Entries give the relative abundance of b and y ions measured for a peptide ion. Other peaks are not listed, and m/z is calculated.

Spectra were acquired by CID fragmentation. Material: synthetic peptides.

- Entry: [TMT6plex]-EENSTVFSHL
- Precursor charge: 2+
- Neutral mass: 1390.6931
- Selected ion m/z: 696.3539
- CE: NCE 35
peak_mz | RA (%) | label
----- | ----- | -----
269.16 | 29 | y2
352.19 | 2 | y6++
356.19 | 21 | y3
359.21 | 5 | b1
452.73 | 3 | y8++
488.26 | 8 | b2
503.26 | 27 | y4
602.30 | 14 | b3
630.81 | 99 | b9++
689.33 | 6 | b4
703.38 | 1 | y6
790.38 | 27 | b5
889.45 | 77 | b6
904.45 | 7 | y8
1033.49 | 4 | y9
1036.51 | 77 | b7
1123.55 | 100 | b8

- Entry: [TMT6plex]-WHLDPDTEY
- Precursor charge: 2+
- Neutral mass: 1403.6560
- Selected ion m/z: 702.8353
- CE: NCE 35
peak_mz | RA (%) | label
----- | ----- | -----
391.21 | 10 | b4++
412.17 | 3 | y3
416.25 | 3 | b1
439.74 | 2 | b5++
497.25 | 20 | b6++
547.78 | 21 | b7++
553.31 | 12 | b2
612.30 | 85 | b8++
624.25 | 49 | y5
666.39 | 24 | b3
739.28 | 7 | y6
781.42 | 100 | b4
852.36 | 2 | y7
878.47 | 1 | b5
989.42 | 2 | y8
993.50 | 15 | b6
1094.55 | 4 | b7
1223.59 | 1 | b8

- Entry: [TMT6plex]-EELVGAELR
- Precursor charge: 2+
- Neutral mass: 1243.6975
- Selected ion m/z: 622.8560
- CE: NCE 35
peak_mz | RA (%) | label
----- | ----- | -----
175.12 | 1 | y1
288.20 | 62 | y2
359.21 | 9 | b1
379.23 | 1 | y7++
417.25 | 1 | y3
488.28 | 25 | y4
545.30 | 13 | y5
601.34 | 25 | b3
644.37 | 9 | y6
700.41 | 28 | b4
757.46 | 37 | y7
828.47 | 25 | b6
886.50 | 19 | y8
957.51 | 100 | b7
1070.59 | 15 | b8

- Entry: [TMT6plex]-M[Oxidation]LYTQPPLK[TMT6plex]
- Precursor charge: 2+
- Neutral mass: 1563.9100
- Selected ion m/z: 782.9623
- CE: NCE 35
peak_mz | RA (%) | label
----- | ----- | -----
376.28 | 9 | y1
377.21 | 7 | b1
489.36 | 2 | y2
490.29 | 5 | b2
586.41 | 8 | y3
653.35 | 9 | b3
683.47 | 100 | y4
754.40 | 8 | b4
811.52 | 5 | y5
882.46 | 46 | b5
912.57 | 15 | y6
979.51 | 1 | b6
1075.63 | 10 | y7
1076.56 | 4 | b7
1188.72 | 8 | y8
1189.65 | 7 | b8

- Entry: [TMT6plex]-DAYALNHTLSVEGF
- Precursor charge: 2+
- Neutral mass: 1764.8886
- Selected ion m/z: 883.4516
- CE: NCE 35
peak_mz | RA (%) | label
----- | ----- | -----
345.20 | 7 | b1
352.15 | 2 | y3
416.23 | 3 | b2
507.76 | 11 | b7++
538.25 | 4 | y5
558.29 | 36 | b8++
579.30 | 11 | b3
594.31 | 3 | y11++
614.83 | 31 | b9++
650.33 | 18 | b4
651.33 | 7 | y6
658.35 | 32 | b10++
675.84 | 1 | y12++
707.88 | 9 | b11++
711.36 | 1 | y13++
752.38 | 4 | y7
763.42 | 45 | b5
772.40 | 100 | b12++
800.91 | 47 | b13++
877.46 | 1 | b6
889.44 | 1 | y8
1003.48 | 5 | y9
1014.52 | 17 | b7
1115.57 | 10 | b8
1116.57 | 6 | y10
1187.61 | 3 | y11
1228.65 | 11 | b9
1315.68 | 2 | b10
1350.67 | 1 | y12
1421.71 | 3 | y13

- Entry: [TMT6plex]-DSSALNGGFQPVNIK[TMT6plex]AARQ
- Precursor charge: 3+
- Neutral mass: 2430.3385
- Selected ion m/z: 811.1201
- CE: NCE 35
peak_mz | RA (%) | label
----- | ----- | -----
303.18 | 3 | y2
345.20 | 28 | b1
374.21 | 5 | y3
401.76 | 5 | y5++
432.23 | 9 | b2
445.25 | 14 | y4
458.30 | 9 | y6++
515.32 | 11 | y7++
519.26 | 17 | b3
564.86 | 3 | y8++
590.30 | 51 | b4
613.38 | 100 | y9++
677.41 | 17 | y10++
703.38 | 52 | b5
750.95 | 18 | y11++
779.46 | 34 | y12++
802.51 | 18 | y5
817.43 | 23 | b6
864.99 | 29 | y14++
874.45 | 18 | b7
915.59 | 25 | y6
921.53 | 25 | y15++
931.47 | 63 | b8
957.05 | 23 | y16++
994.05 | 11 | b15++
1000.57 | 22 | y17++
1029.64 | 65 | y7
1044.08 | 62 | y18++
1065.09 | 12 | b17++
1078.54 | 37 | b9
1128.71 | 31 | y8
1143.14 | 5 | b18++
1206.60 | 43 | b10
1225.76 | 97 | y9
1353.82 | 6 | y10
1402.72 | 3 | b12
1500.88 | 3 | y11
1516.76 | 2 | b13
1557.91 | 2 | y12
1614.93 | 3 | y13

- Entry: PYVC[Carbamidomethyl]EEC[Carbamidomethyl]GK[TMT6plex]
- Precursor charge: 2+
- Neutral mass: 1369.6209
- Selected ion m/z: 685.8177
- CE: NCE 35
peak_mz | RA (%) | label
----- | ----- | -----
261.12 | 41 | b2
360.19 | 24 | b3
361.69 | 9 | y4++
376.28 | 41 | y1
426.21 | 4 | y5++
433.30 | 63 | y2
506.23 | 30 | y6++
520.22 | 24 | b4
555.76 | 25 | y7++
593.33 | 100 | y3
637.29 | 23 | y8++
649.27 | 48 | b5
722.37 | 77 | y4
778.31 | 26 | b6
851.41 | 57 | y5
938.34 | 13 | b7
995.36 | 12 | b8
1011.44 | 100 | y6
1110.51 | 43 | y7
1273.58 | 3 | y8

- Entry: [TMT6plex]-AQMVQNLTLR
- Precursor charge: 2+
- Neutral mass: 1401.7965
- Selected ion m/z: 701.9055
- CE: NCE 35
peak_mz | RA (%) | label
----- | ----- | -----
288.20 | 7 | y2
301.21 | 45 | b1
372.72 | 10 | y6++
389.25 | 10 | y3
422.26 | 8 | y7++
429.27 | 61 | b2
487.78 | 2 | y8++
502.33 | 12 | y4
551.81 | 1 | y9++
560.31 | 90 | b3
616.38 | 23 | y5
659.37 | 100 | b4
744.44 | 42 | y6
787.43 | 70 | b5
843.50 | 55 | y7
901.48 | 67 | b6
974.55 | 63 | y8
1014.56 | 49 | b7
1102.60 | 77 | y9
1115.61 | 38 | b8
1228.69 | 24 | b9

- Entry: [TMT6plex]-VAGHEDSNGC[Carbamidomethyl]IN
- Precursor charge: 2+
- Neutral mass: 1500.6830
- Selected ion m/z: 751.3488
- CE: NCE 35
peak_mz | RA (%) | label
----- | ----- | -----
246.14 | 2 | y2
329.24 | 2 | b1
400.28 | 2 | b2
406.18 | 1 | y3
419.72 | 3 | b6++
457.30 | 2 | b3
463.20 | 2 | y4
520.25 | 7 | b8++
548.76 | 19 | b9++
577.24 | 8 | y5
594.36 | 7 | b4
628.78 | 100 | b10++
664.27 | 3 | y6
685.32 | 74 | b11++
723.40 | 9 | b5
779.30 | 1 | y7
838.43 | 13 | b6
908.34 | 2 | y8
925.46 | 4 | b7
1039.50 | 7 | b8
1096.52 | 5 | b9
1102.42 | 1 | y10
1173.46 | 2 | y11
1256.55 | 3 | b10

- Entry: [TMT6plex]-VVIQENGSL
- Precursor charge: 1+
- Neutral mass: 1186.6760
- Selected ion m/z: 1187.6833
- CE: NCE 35
peak_mz | RA (%) | label
----- | ----- | -----
428.31 | 35 | b2
541.39 | 46 | b3
647.30 | 3 | y6
669.45 | 51 | b4
760.38 | 3 | y7
798.49 | 75 | b5
859.45 | 3 | y8
912.54 | 63 | b6
969.56 | 43 | b7
1056.59 | 100 | b8

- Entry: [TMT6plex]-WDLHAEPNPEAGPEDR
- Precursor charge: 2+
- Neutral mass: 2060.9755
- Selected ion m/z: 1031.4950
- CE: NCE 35
peak_mz | RA (%) | label
----- | ----- | -----
416.25 | 8 | b1
516.24 | 2 | y4
531.28 | 64 | b2
573.26 | 8 | y5
596.80 | 1 | b8++
644.30 | 50 | y6
645.33 | 11 | b9++
709.82 | 3 | y13++
745.37 | 2 | b11++
773.34 | 9 | y7
781.42 | 33 | b4
823.87 | 2 | y15++
852.46 | 37 | b5
870.40 | 25 | y8
944.44 | 7 | b15++
981.50 | 84 | b6
984.44 | 3 | y9
1078.55 | 2 | b7
1081.49 | 100 | y10
1192.59 | 30 | b8
1210.53 | 17 | y11
1281.57 | 34 | y12
1289.65 | 4 | b9
1418.63 | 40 | y13
1489.73 | 7 | b11
1531.71 | 33 | y14
1546.75 | 4 | b12
1646.74 | 9 | y15
1772.84 | 5 | b14
1887.87 | 20 | b15